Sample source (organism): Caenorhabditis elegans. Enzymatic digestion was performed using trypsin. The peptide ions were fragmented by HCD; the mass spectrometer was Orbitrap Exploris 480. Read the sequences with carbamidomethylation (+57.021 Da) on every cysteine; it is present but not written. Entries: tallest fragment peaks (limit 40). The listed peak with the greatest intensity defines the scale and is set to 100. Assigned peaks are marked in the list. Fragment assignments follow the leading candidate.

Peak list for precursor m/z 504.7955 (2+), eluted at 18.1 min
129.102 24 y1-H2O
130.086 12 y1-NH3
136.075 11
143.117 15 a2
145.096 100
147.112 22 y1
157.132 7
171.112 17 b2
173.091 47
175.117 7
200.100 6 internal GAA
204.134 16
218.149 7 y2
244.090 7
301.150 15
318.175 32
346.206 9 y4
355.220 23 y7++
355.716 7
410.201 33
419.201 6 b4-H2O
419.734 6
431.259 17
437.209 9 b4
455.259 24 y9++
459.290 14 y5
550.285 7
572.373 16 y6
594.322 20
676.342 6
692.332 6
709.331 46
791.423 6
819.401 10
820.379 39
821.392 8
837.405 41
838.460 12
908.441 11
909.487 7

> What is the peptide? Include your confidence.
VAEHILGAAK
Confidence: 99%

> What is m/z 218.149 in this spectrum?
The peak at m/z 218.149 belongs to y2, i.e. the last 2 residues (AK), charge 1+.

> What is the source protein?
Queuosine 5'-phosphate N-glycosylase/hydrolase (C11D2.4, O45069), residues 33 to 42.

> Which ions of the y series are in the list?
y1, y2, y4, y5, y6, y7 and y9.